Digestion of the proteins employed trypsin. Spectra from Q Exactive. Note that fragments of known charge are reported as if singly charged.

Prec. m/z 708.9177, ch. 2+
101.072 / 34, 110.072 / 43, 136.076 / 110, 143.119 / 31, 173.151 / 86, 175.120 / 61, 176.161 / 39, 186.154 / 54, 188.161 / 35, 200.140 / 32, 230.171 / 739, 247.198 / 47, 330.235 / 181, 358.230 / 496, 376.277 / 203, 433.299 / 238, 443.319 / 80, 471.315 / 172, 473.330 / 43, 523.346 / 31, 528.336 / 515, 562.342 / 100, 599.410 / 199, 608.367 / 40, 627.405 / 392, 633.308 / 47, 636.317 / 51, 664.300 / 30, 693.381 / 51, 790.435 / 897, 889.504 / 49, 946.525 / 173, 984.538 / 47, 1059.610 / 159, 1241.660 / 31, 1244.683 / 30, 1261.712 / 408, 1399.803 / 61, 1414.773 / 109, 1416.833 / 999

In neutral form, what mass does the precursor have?
1415.821 Da, i.e. (m/z − 1.00728) × 2.

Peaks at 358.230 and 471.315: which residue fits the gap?
The match is leucine or isoleucine (L/I): gap 113.085, residue mass 113.084.

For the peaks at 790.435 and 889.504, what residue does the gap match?
The two peaks differ by 99.069; this matches valine (V), residue mass 99.068.

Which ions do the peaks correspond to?
376.277: y1 +K[TMT6plex]
433.299: y2 +G
562.342: y3 +E
693.381: y4 +M
790.435: y5 +P
889.504: y6 +V
946.525: y7 +G
1059.610: y8 +I
358.230: b1 +[TMT6plex]-Q
471.315: b2 +I
528.336: b3 +G
627.405: b4 +V
984.538: b7 +PME
330.235: a1
443.319: a2
599.410: a4
1416.833: prec
101.072: imm Q
230.171: whole tag

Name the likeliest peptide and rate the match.
* [TMT6plex]-QIGVPMEGK[TMT6plex] 99%

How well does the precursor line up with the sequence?
The error is -0.3 ppm, given a calculated m/z of 708.9179.

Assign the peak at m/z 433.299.
m/z 433.299, ion y2, the last 2 residues (GK), charge 1+.

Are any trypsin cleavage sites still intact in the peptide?
No.

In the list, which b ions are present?
b1, b2, b3, b4 and b7.